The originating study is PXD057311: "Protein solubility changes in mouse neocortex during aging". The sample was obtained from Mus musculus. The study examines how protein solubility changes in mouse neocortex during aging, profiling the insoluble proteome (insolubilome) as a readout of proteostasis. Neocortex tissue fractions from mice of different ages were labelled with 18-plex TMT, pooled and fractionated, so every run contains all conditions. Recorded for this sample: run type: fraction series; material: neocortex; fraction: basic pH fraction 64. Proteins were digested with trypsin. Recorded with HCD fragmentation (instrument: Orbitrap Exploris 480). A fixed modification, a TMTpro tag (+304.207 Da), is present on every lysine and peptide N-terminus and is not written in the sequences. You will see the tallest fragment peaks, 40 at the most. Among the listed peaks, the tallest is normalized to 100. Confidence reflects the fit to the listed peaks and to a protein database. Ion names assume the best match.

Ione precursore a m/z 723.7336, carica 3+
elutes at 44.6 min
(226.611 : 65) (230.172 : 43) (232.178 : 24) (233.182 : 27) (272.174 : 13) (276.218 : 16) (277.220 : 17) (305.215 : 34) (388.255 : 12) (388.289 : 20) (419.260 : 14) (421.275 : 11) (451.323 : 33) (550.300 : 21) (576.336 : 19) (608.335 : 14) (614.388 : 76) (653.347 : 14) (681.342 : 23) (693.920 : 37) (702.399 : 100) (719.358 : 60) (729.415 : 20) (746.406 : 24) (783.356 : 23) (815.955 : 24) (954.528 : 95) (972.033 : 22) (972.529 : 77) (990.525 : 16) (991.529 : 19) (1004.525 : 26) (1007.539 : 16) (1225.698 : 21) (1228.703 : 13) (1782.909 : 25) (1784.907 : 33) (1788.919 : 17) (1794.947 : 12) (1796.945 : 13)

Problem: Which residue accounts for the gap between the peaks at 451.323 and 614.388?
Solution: The spacing of 163.065 matches tyrosine (Y), whose residue mass is 163.063.

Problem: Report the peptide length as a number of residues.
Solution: 10 amino acid residues.

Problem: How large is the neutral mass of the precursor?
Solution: 2168.179 Da, obtained as 3 × (m/z − 1.00728).

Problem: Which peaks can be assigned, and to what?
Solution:
m/z 451.323: y1 +K
m/z 614.388: y2 +Y
m/z 729.415: y3 +D
m/z 954.528: y5 +PQ
m/z 693.920: y6++ +K
m/z 815.955: y8++ +ED
m/z 783.356: b4
m/z 608.335: b5++ +K
m/z 719.358: b4-CH4SO
m/z 702.399: parent-CH4SO+++
m/z 305.215: tag ion

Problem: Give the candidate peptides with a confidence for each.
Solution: M[+15.9949]SEDKPQDYK - very high

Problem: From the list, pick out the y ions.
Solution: y1, y2, y3, y5, y6 and y8.